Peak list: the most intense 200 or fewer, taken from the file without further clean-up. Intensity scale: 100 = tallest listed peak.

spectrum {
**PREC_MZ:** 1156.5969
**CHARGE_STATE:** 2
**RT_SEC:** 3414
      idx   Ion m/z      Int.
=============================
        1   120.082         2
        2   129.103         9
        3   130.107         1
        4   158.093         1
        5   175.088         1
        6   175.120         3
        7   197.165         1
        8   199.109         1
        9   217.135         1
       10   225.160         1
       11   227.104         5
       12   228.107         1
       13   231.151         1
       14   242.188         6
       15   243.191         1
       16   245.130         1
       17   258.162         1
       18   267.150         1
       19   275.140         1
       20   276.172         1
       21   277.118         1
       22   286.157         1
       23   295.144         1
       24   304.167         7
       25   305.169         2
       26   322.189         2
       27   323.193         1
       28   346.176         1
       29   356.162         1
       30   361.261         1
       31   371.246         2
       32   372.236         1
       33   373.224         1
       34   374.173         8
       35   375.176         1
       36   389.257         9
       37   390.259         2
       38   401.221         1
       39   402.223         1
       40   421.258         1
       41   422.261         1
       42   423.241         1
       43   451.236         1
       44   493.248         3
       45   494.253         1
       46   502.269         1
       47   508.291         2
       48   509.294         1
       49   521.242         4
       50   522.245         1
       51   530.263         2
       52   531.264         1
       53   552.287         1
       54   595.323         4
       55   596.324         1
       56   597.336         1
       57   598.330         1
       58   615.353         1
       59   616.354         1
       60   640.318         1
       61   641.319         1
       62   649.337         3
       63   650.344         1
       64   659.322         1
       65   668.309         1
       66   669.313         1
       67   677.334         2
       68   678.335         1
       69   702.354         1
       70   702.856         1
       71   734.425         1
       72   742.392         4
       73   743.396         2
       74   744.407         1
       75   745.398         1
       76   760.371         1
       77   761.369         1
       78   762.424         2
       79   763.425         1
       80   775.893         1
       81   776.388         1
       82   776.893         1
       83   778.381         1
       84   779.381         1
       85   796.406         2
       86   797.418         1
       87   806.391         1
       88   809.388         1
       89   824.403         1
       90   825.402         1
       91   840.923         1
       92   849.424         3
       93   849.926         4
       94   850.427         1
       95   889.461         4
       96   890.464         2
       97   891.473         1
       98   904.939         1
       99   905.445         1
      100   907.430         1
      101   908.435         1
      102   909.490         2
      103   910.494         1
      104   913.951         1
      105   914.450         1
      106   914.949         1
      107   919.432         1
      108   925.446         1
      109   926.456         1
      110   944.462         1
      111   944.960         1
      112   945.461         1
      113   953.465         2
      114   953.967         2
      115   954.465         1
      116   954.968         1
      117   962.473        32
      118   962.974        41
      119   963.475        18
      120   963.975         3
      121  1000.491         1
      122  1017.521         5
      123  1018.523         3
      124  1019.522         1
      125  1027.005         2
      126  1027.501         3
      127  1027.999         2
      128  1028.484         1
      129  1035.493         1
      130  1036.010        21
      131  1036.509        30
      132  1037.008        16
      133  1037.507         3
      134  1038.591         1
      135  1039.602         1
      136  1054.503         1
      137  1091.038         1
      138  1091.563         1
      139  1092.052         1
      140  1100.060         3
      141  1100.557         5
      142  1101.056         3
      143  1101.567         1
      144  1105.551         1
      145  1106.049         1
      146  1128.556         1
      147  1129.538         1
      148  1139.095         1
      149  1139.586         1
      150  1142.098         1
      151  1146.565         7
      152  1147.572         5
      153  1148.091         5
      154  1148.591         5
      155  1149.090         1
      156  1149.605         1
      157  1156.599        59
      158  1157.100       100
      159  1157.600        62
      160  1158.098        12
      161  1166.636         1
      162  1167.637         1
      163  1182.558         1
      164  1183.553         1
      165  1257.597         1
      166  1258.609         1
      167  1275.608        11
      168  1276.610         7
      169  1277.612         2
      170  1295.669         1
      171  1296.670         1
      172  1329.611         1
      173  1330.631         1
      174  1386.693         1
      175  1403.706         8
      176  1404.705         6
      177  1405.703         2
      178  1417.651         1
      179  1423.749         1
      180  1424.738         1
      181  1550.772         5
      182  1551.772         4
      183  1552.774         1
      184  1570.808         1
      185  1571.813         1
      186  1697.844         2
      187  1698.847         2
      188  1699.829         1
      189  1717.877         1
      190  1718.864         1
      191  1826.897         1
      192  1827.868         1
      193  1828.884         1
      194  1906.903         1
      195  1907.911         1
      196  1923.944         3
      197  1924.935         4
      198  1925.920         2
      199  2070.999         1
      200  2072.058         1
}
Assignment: IKFPEFFKEEQFFSSVFR
Estimated probability: 0.99
PTMs: none | Elemental formula: C114H158N24O28 | Calculated mass: 2311.1677 Da | Explained intensity: 90% | From protein: tRNA wybutosine-synthesizing protein 5 (TYW5, A2RUC4) | Position in protein: 132-149 | Species: Homo sapiens | Observed mass: 2311.179 Da | Order taken from the database: none
What each peak is:
imm(F)	120.082
y1-NH3	158.093
y1	175.120
PE-CO internal	199.109
FP-CO internal	217.135
b2-NH3	225.160
PE internal	227.104
PE internal isotope	228.107
b2	242.188
b2 isotope	243.191
FP internal	245.130
FF-CO internal	267.150
KF internal	276.172
EF internal	277.118
FF internal	295.144
y2	322.189
y2 isotope	323.193
FPE-H2O internal	356.162
a3	361.261
b3-H2O	371.246
KFP internal	373.224
FPE internal	374.173
FPE internal isotope	375.176
b3	389.257
b3 isotope	390.259
y3	421.258
y3 isotope	422.261
FFK internal	423.241
KFPE internal	502.269
y4	508.291
y4 isotope	509.294
FPEF internal	521.242
FPEF internal isotope	522.245
EFFK internal	552.287
y5	595.323
y5 isotope	596.324
b5-NH3	598.330
b5	615.353
b5 isotope	616.354
PEFFK internal	649.337
PEFFK internal isotope	650.344
y11++	702.354
y11++ isotope	702.856
a6	734.425
y6	742.392
y6 isotope	743.396
b6-NH3	745.398
b6	762.424
b6 isotope	763.425
y12++	775.893
y12++ isotope	776.388
y12++ 2nd isotope	776.893
PEFFKE internal	778.381
PEFFKE internal isotope	779.381
y13++	849.424
y13++ isotope	849.926
y13++ 2nd isotope	850.427
y7	889.461
y7 isotope	890.464
y7 2nd isotope	891.473
y14-H2O++	904.939
y14-H2O++ isotope	905.445
b7	909.490
b7 isotope	910.494
y14++	913.951
y14++ isotope	914.450
y14++ 2nd isotope	914.949
y15-H2O++	953.465
y15-NH3++	953.967
y15-NH3++ isotope	954.465
y15-NH3++ 2nd isotope	954.968
y15++	962.473
y15++ isotope	962.974
y15++ 2nd isotope	963.475
y15++ 3rd isotope	963.975
y8-NH3	1000.491
y8	1017.521
y8 isotope	1018.523
y8 2nd isotope	1019.522
y16-H2O++	1027.005
y16-H2O++ isotope	1027.501
y16-H2O++ 2nd isotope	1027.999
y16++	1036.010
y16++ isotope	1036.509
y16++ 2nd isotope	1037.008
y16++ 3rd isotope	1037.507
y17++	1100.060
y17++ isotope	1100.557
y17++ 2nd isotope	1101.056
y17++ 3rd isotope	1101.567
y9-H2O	1128.556
y9-NH3	1129.538
y9	1146.565
y9 isotope	1147.572
precursor-NH3++	1148.091
precursor-NH3++ isotope	1148.591
precursor-NH3++ 2nd isotope	1149.090
precursor++	1156.599
precursor++ isotope	1157.100
precursor++ 2nd isotope	1157.600
precursor++ 3rd isotope	1158.098
b9	1166.636
b9 isotope	1167.637
y10-H2O	1257.597
y10-H2O isotope	1258.609
y10	1275.608
y10 isotope	1276.610
y10 2nd isotope	1277.612
b10	1295.669
b10 isotope	1296.670
y11	1403.706
y11 isotope	1404.705
y11 2nd isotope	1405.703
y12	1550.772
y12 isotope	1551.772
y12 2nd isotope	1552.774
b12	1570.808
b12 isotope	1571.813
y13	1697.844
y13 isotope	1698.847
b13	1717.877
y14	1826.897
y15-NH3	1906.903
y15-NH3 isotope	1907.911
y15	1923.944
y15 isotope	1924.935
y16	2070.999

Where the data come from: Derived from Homo sapiens. Fragment ions were generated by HCD.